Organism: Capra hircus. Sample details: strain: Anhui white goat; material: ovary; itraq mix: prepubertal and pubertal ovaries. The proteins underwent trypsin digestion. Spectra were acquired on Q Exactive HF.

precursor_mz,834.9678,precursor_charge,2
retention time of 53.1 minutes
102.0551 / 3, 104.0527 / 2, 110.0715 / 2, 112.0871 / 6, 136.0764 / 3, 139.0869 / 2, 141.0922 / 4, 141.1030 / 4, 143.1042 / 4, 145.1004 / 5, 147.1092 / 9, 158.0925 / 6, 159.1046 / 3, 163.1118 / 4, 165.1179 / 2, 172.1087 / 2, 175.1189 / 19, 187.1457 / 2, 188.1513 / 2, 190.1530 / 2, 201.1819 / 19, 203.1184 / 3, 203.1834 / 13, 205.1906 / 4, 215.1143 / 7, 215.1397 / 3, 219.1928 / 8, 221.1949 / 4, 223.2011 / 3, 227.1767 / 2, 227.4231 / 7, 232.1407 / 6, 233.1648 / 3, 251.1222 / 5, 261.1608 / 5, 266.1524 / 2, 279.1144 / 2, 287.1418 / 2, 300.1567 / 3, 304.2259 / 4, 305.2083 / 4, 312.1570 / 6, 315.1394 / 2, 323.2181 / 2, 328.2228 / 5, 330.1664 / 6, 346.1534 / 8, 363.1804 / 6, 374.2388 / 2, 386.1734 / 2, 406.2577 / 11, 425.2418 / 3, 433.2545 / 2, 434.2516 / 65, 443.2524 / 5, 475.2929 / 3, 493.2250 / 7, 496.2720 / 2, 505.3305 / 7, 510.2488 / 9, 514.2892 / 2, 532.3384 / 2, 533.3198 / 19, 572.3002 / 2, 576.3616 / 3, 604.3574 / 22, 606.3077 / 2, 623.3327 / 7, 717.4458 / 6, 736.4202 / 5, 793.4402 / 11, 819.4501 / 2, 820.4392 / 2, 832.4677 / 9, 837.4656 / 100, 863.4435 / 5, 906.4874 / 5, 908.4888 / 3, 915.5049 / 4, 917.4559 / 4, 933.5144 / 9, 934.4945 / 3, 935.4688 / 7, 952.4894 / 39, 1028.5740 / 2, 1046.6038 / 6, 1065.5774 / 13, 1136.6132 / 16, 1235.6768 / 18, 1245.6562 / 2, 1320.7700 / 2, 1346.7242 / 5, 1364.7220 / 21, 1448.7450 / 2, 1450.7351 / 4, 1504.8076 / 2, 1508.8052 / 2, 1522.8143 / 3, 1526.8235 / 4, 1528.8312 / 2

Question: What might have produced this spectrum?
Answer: [iTRAQ8plex]-EVALN[Deamidated]TIIFMGR
Conf.: almost certain

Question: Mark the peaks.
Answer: immonium E at 102.0551; immonium M at 104.0527; immonium R-NH3 at 112.0871; y(1)-NH3 at 158.0925; y(1) at 175.1189; internal-TI-CO at 187.1457; y(2)-NH3 at 215.1143; internal-TI at 215.1397; internal-II at 227.1767; y(2) at 232.1407; internal-IF-CO at 233.1648; internal-FM-CO at 251.1222; internal-IF at 261.1608; internal-FM at 279.1144; internal-ALN[Deamidated] at 300.1567; internal-LN[Deamidated]T-H2O at 312.1570; internal-TII at 328.2228; internal-LN[Deamidated]T at 330.1664; y(3)-NH3 at 346.1534; y(3) at 363.1804; a(1) at 406.2577; b(1) at 434.2516; internal-LN[Deamidated]TI at 443.2524; internal-TIIF at 475.2929; y(4)-NH3 at 493.2250; a(2) at 505.3305; y(4) at 510.2488; b(2) at 533.3198; a(3) at 576.3616; b(3) at 604.3574; y(5)-NH3 at 606.3077; y(5) at 623.3327; b(4) at 717.4458; y(6) at 736.4202; y(7)-H2O at 819.4501; y(7)-NH3 at 820.4392; b(5) at 832.4677; y(7) at 837.4656; b(6)-H2O at 915.5049; b(6) at 933.5144; y(8)-H2O at 934.4945; y(8)-NH3 at 935.4688; y(8) at 952.4894; b(7) at 1046.6038; y(9) at 1065.5774; y(10) at 1136.6132; y(11) at 1235.6768

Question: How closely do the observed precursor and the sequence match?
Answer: Referenced to the computed m/z of 834.9684, the error is -0.8 ppm.